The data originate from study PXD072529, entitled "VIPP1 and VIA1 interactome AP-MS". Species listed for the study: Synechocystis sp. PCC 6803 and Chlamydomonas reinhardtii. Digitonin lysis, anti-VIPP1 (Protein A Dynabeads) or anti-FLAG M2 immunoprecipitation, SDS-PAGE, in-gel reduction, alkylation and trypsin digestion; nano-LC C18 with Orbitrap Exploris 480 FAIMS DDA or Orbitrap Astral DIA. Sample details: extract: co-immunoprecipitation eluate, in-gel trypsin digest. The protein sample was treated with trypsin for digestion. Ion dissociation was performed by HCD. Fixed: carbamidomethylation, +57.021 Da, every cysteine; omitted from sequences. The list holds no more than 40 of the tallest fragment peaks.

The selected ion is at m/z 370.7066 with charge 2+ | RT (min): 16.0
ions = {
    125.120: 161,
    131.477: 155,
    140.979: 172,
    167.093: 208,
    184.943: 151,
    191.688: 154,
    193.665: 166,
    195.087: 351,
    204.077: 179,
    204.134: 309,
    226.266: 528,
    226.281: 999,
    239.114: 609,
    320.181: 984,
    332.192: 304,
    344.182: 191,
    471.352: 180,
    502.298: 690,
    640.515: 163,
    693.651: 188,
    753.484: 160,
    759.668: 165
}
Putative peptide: THGIGAGK
Conf.: secure
Modifications: none | Formula: C31H53N11O10 | Calculated mass: 739.3977 Da | Intensity explained: 48% | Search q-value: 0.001 | Stretches of unproven order: G3-I4, G5-A6, G7-K8
Fragment matches:
167.09,HG-CO internal
195.09,HG internal
204.13,y2
239.11,b2
320.18,y7²⁺
332.19,y4
502.30,y6